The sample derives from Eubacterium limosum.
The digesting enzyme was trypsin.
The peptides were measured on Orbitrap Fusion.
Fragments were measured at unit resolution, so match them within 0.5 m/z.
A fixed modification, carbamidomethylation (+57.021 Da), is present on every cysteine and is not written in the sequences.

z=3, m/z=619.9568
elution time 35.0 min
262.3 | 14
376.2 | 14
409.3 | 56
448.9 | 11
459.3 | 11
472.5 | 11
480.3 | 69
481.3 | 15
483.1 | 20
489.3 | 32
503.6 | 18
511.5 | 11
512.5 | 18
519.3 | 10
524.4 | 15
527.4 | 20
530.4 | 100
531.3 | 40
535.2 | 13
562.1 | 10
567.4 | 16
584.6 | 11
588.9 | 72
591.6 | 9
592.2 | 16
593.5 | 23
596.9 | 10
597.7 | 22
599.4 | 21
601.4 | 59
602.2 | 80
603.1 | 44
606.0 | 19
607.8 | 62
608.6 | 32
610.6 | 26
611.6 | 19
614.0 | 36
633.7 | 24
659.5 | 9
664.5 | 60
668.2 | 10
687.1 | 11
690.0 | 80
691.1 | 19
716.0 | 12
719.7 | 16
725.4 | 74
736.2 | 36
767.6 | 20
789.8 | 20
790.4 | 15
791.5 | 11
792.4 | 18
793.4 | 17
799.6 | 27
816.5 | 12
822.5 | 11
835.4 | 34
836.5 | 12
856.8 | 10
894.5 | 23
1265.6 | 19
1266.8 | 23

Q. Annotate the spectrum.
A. 690.0 [b12²⁺] | 725.4 [b13²⁺] | 588.9 [b10-H2O²⁺] | 480.3 [y4] | 664.5 [y6] | 409.3 [y3] | 614.0 [p-H2O³⁺] | 835.4 [b7] | 593.5 [y5] | 894.5 [y8] | 483.1 [b8²⁺] | 1265.6 [b11] | 512.5 [y9²⁺] | 793.4 [y7] | 481.3 [y4 M+1] | 524.4 [b9-H2O²⁺] | 262.3 [y2 or b2] | 836.5 [b7 M+1] | 856.8 [b15²⁺] | 562.1 [y10²⁺]

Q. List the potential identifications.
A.
* FNDEVMVETEAIAFDK (confidence 99%)

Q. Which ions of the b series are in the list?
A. b7, b8, b11, b12, b13 and b15.

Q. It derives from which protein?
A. Acyl-[acyl-carrier-protein] thioesterase (B2M23_00620, A0AAC9QQZ7), residues 71 to 86; it is shared, with other genes numbering 2.

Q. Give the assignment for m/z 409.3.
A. m/z 409.3: y3, the last 3 residues (FDK), charge 1+.

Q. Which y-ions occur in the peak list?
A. y3, y4, y5, y6, y7, y8, y9 and y10.